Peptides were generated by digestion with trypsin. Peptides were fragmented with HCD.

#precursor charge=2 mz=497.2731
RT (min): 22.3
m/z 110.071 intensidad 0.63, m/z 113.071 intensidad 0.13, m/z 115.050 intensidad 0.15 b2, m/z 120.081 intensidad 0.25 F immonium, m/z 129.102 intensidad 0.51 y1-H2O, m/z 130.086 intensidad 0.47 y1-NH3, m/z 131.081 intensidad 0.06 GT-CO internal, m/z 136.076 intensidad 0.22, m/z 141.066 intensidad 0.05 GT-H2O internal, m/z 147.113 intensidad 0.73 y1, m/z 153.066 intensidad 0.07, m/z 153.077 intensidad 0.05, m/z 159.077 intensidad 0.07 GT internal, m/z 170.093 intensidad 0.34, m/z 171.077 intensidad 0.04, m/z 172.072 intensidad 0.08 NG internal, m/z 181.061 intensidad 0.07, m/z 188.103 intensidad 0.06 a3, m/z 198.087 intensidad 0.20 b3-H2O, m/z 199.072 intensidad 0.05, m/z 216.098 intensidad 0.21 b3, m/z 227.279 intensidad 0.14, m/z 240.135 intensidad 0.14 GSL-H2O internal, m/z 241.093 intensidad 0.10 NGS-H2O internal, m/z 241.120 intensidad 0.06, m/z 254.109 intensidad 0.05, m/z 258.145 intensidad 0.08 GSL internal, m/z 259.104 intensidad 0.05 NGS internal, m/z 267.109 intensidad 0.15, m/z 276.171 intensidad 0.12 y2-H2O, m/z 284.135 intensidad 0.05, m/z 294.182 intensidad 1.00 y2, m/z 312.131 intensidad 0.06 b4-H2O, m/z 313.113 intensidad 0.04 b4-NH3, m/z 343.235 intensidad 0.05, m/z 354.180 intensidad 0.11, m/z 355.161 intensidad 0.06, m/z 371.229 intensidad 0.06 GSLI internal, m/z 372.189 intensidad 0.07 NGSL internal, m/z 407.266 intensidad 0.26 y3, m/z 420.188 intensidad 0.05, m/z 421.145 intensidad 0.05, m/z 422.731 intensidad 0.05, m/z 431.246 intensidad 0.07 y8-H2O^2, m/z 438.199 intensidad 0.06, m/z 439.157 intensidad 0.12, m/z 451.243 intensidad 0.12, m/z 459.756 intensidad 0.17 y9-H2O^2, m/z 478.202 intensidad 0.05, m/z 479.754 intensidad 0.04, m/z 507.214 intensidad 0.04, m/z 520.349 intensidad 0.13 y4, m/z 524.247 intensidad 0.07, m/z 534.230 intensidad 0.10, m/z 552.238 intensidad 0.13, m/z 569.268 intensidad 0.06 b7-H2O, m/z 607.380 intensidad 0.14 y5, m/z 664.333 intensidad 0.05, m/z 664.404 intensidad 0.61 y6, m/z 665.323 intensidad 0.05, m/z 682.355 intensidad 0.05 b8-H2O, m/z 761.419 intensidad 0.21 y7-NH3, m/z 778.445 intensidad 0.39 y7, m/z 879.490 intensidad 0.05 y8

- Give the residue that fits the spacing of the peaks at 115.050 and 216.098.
  The residue matching the gap of 101.048 is threonine (T), residue mass 101.048.

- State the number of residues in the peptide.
  It contains 10 residues.

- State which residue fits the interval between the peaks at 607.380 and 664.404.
  The residue matching the gap of 57.024 is glycine (G), residue mass 57.021.

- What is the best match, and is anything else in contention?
  GGTNGSLIFK
Match probability: 99%
Could also be: none close

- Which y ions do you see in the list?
  y1, y2, y3, y4, y5, y6, y7 and y8.

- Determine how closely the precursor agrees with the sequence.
  The calculated m/z comes out at 497.2718, for an error of +2.6 ppm.

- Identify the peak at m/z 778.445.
  At m/z 778.445: y7, corresponding to the last 7 residues (NGSLIFK), charge 1+.

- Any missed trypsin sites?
  No.